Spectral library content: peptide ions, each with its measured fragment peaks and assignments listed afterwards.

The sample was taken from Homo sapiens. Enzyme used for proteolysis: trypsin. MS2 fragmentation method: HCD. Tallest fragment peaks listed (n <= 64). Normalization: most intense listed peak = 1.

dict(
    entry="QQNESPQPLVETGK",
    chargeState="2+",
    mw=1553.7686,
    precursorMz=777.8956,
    ms2=[(101.0710, 0.110, "a(1)"), (103.2668, 0.064), (129.0666, 0.085), (129.1019, 0.160, "y(1)-18"), (130.4930, 0.066), (145.4549, 0.072), (146.0922, 0.129), (147.1125, 0.102, "y(1)"), (175.1184, 0.435), (199.1087, 0.067), (201.1232, 0.094), (204.1342, 0.139, "y(2)"), (208.5177, 0.061), (216.0966, 0.079, "int(NE-28)"), (226.1175, 0.131, "int(PQ)"), (239.1132, 0.138, "b(2)-18"), (240.0972, 0.349, "b(2)-17"), (244.0926, 0.098, "int(NE)"), (249.1224, 0.137), (257.1239, 0.144, "b(2)"), (288.2032, 0.793), (305.1812, 0.284, "y(3)"), (313.1110, 0.092), (353.1537, 0.097, "b(3)-18"), (354.1406, 0.313, "b(3)-17"), (434.2223, 0.363, "y(4)"), (475.1161, 0.074), (482.1979, 0.071, "b(4)-18"), (483.1791, 0.143, "b(4)-17"), (503.3009, 0.101), (533.2899, 0.105, "y(5)"), (587.2484, 0.078, "b(5)"), (734.3827, 0.095), (743.4281, 1.000, "y(7)"), (759.3105, 0.337), (760.3677, 0.150), (768.8903, 0.770, "p-18^2"), (783.3651, 0.077), (789.4080, 0.096), (794.3343, 0.082, "b(7)-18"), (951.4437, 0.142), (968.5409, 0.979, "y(9)"), (1004.4741, 0.088, "b(9)-18"), (1055.5662, 0.479, "y(10)"), (1204.5273, 0.080), (1298.6442, 0.313, "y(12)")]
)
Confidence in the match: very strong

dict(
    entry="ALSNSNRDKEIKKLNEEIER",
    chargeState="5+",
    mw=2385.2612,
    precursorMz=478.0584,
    ms2=[(120.0809, 0.030), (129.1022, 0.109), (136.0756, 0.042), (147.1126, 0.041), (157.1337, 0.337, "a(2)"), (169.1333, 0.031), (171.1128, 0.024), (173.1287, 0.025), (175.1193, 0.094, "y(1)"), (185.1290, 0.070, "b(2)"), (187.1446, 0.049), (197.1278, 0.036), (202.0819, 0.032), (207.1125, 0.028), (215.1385, 0.046), (272.1717, 0.285), (302.3698, 0.034), (304.1612, 0.045, "y(2)"), (417.2434, 0.062, "y(3)"), (461.5923, 0.017), (466.2174, 0.035), (468.7485, 0.055), (474.4573, 0.016, "p-18^5"), (504.6144, 0.032), (510.2915, 0.073, "y(12)^3"), (525.5362, 0.025), (529.5357, 0.048), (529.7862, 0.048), (542.5350, 0.046), (542.7821, 0.039), (546.2916, 0.054, "y(4)"), (546.7905, 0.120), (547.0378, 0.246), (547.2878, 0.145), (551.2925, 1.000), (551.5433, 0.610), (571.5494, 0.027), (572.2938, 0.035), (575.3083, 0.031), (575.5583, 0.030), (579.5641, 0.157), (579.8188, 0.187, "y(9)^2"), (581.3038, 0.030), (595.9733, 0.034), (608.3267, 0.029), (608.8159, 0.031), (611.4030, 0.026), (636.3691, 0.059, "y(10)^2"), (662.0287, 0.025), (665.8425, 0.076), (667.6946, 0.130, "y(16)^3"), (671.3613, 0.026), (674.2902, 0.034), (700.0309, 0.029), (700.8901, 0.045, "y(11)^2"), (705.7057, 0.072, "y(17)^3"), (709.3657, 0.081), (734.7228, 0.094, "y(18)^3"), (738.3843, 0.028), (789.3752, 0.033, "y(6)"), (902.4520, 0.032, "y(7)"), (946.3927, 0.060), (1047.4404, 0.050), (2254.5295, 0.029)]
)
Confidence in the match: very strong